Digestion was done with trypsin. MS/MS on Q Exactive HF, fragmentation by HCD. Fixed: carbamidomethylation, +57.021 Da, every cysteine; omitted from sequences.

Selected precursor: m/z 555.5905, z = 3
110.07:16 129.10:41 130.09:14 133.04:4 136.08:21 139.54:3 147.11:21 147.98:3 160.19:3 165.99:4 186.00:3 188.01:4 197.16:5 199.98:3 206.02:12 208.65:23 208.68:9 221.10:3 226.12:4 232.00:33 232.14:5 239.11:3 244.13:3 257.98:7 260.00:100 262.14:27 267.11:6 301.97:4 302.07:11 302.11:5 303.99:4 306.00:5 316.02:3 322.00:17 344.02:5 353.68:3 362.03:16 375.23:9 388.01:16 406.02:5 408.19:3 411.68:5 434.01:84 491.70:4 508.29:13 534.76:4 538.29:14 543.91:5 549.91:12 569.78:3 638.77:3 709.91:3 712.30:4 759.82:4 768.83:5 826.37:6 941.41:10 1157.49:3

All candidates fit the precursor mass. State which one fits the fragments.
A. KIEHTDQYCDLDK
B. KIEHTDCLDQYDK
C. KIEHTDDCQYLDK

C
The counts of b and y ions that match are 9 for A, 8 for B and 11 for C.

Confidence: 99%
Labelled peaks: H immonium = 110.07, y1-H2O = 129.10, y1-NH3 = 130.09, C(cam) immonium = 133.04, Y immonium = 136.08, y1 = 147.11, y2-H2O = 244.13, y2 = 262.14, b6-H2O++ = 353.68, y3 = 375.23, b7-NH3++ = 411.68, b8-NH3++ = 491.70, b4 = 508.29, y4 = 538.29, precursor-NH3+++ = 549.91, y10-H2O++ = 638.77, y11++ = 712.30, b12++ = 759.82, y12++ = 768.83, y6 = 826.37, y7 = 941.41, y9 = 1157.49